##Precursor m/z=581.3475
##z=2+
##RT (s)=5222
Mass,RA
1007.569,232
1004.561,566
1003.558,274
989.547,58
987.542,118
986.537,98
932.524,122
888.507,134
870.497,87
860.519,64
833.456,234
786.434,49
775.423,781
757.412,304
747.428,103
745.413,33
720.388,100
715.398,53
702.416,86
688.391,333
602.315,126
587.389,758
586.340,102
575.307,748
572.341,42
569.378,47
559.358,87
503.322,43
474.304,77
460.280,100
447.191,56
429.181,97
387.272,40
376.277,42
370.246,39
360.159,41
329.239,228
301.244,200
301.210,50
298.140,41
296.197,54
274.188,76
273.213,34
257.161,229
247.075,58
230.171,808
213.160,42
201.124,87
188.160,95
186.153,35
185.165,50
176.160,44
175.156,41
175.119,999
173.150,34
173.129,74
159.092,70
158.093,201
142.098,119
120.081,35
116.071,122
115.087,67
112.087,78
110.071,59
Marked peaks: {"y1": 175.12, "cleaved tag": 230.17, "b5": 775.42, "y5": 587.39, "b3": 575.31, "b4": 688.39, "b5-H2O": 757.41, "y7": 833.46, "y2-NH3": 257.16, "b1": 329.24, "y1-NH3": 158.09, "a1": 301.24, "b6": 888.51, "a5": 747.43, "b2": 460.28, "int. LS": 201.12, "b6-H2O": 870.50, "y6": 702.42, "imm R-NH3": 112.09, "y4": 474.30, "y2": 274.19, "int. LS-CO": 173.13, "int. MD": 247.08, "int. MDLS": 447.19, "int. IV-CO": 185.17, "y5-H2O": 569.38, "precursor-H2O^2": 572.34, "int. IV": 213.16, "int. MDL": 360.16, "y3": 387.27, "y3-NH3": 370.25}
Possible identities:
1. (tmt)-VMDLSIVR | 99%
Mass error: +1.2 ppm; Share of listed intensity explained: 69%; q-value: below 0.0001; Protein: Nuclear factor NF-kappa-B p100 subunit (NFKB2, Q00653); Location: 184-191; Species: Homo sapiens; Order taken from the database: none

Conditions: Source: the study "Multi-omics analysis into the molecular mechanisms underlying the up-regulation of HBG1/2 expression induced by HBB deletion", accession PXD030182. The origin of the sample is Homo sapiens. FASP trypsin digestion, 6-plex TMT labelling, HPLC peptide fractionation, TiO2 phosphopeptide enrichment; nano-LC (EASY-nLC 1000) C18 gradient with formic acid/acetonitrile, Orbitrap Exploris 480, DDA top-15 HCD. Sample details: strain: HUDEP2; material: cells; mixed conditions: wild type and HBB knockout. The proteins had been digested by trypsin. Method used for fragmentation: HCD.